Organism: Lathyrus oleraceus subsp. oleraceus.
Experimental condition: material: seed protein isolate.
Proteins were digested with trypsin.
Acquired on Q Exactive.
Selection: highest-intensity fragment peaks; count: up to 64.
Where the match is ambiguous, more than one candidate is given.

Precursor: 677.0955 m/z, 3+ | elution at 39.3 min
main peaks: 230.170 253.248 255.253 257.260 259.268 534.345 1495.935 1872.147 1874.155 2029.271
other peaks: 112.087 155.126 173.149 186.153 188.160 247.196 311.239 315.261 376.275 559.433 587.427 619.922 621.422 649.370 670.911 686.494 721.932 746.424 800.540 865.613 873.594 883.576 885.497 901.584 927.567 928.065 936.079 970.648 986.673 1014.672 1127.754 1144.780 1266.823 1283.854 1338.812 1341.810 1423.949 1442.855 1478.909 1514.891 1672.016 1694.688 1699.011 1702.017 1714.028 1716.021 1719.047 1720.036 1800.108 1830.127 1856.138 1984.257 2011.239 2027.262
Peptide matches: {"(+229.16)-K(+229.16)VNTLIRPDGTK(+229.16)": "99%"}
Molecular formula: C82[13C]12H164N21[15N]3O24
Monoisotopic mass: 2028.2664 Da
Mass error: -0.8 ppm
Matched intensity: 38%
Bonds covered: 10 of 11
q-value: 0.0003
Peak labels: 112.087 is imm(R-NH3); 230.170 is tag ion; 376.275 is y1; 534.345 is y3; 559.433 is a1; 587.427 is b1; 649.370 is y4; 686.494 is b2; 721.932 is y11 2+; 746.424 is y5; 800.540 is b3; 873.594 is a4; 883.576 is b4-H2O; 885.497 is y6-NH3; 901.584 is b4; 986.673 is a5; 1014.672 is b5; 1127.754 is b6; 1266.823 is b7-NH3; 1283.854 is b7; 1442.855 is y11; 1478.909 is b9-NH3; 1495.935 is b9; 2029.271 is prec